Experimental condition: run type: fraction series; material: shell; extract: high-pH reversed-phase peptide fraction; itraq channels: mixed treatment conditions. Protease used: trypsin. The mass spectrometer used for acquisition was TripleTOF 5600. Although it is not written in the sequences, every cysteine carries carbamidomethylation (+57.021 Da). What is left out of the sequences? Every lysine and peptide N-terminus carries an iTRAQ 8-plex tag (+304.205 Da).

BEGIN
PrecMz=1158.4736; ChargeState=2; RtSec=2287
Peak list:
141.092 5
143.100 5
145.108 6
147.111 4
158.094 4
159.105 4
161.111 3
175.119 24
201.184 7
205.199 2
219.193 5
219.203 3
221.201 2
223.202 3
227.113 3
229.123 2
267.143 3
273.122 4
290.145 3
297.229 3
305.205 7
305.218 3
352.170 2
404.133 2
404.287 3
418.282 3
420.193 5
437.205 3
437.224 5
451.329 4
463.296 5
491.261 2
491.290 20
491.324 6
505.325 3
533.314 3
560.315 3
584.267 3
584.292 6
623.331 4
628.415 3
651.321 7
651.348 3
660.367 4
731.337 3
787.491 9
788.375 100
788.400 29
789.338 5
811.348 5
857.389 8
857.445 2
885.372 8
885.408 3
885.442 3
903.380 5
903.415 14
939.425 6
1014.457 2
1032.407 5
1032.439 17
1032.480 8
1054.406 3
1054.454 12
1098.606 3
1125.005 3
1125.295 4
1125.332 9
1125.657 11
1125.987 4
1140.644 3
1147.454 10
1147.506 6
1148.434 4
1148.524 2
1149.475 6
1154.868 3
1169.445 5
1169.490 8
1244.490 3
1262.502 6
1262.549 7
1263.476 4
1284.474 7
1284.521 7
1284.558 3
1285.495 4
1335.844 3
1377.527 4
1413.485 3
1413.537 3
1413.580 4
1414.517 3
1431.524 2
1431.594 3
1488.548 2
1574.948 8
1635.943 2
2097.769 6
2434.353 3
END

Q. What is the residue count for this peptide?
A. 15 residues long.

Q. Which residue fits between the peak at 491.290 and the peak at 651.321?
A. The step is 160.031; cysteine (C) with carbamidomethylation has residue mass 160.031 and matches it.

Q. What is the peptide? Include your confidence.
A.
- WCCQDDDEN(+0.98)GFFFDR: very high

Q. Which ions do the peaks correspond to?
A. y1 = 175.12, y2 = 290.15, y4 = 584.29, y5 = 731.34, y6 = 788.38, y7 = 903.42, y8 = 1032.44, y9 = 1147.45, y10 = 1262.50, y11 = 1377.53, b1 = 491.29, b2 = 651.32, b3 = 811.35, b4 = 939.43, b5 = 1054.45, b6 = 1169.45, b7 = 1284.47, b8 = 1413.54, y1-NH3 = 158.09, y2-NH3 = 273.12, y3-NH3 = 420.19, y7-H2O = 885.37, y10-H2O = 1244.49, y12-NH3 = 1488.55, a1 = 463.30, a2 = 623.33, precursor-H2O++ = 1149.48